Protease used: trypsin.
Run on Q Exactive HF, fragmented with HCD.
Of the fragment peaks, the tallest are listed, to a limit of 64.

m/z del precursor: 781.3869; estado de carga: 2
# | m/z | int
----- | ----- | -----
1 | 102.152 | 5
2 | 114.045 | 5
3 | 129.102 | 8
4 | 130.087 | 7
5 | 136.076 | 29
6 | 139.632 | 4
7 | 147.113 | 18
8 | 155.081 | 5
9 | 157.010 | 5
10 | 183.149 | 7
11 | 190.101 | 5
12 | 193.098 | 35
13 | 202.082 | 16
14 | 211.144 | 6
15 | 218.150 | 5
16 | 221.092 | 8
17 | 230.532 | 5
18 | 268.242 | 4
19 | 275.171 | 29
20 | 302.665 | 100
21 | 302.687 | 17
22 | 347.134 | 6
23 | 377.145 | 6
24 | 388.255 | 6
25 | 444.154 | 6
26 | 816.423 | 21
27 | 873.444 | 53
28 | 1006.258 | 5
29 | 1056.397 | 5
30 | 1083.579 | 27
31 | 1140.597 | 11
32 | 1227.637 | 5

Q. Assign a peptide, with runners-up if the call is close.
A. GYNSGPLGGDQQIGAK
Probability correct: 0.99

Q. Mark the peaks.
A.
129.102  y1-H2O
130.087  y1-NH3
136.076  Y immonium
147.113  y1
155.081  int. GP
183.149  int. PL-CO
193.098  a2
202.082  int. NS
211.144  int. PL
218.150  y2
221.092  b2
275.171  y3
388.255  y4
816.423  y8
873.444  y9
1083.579  y11
1140.597  y12
1227.637  y13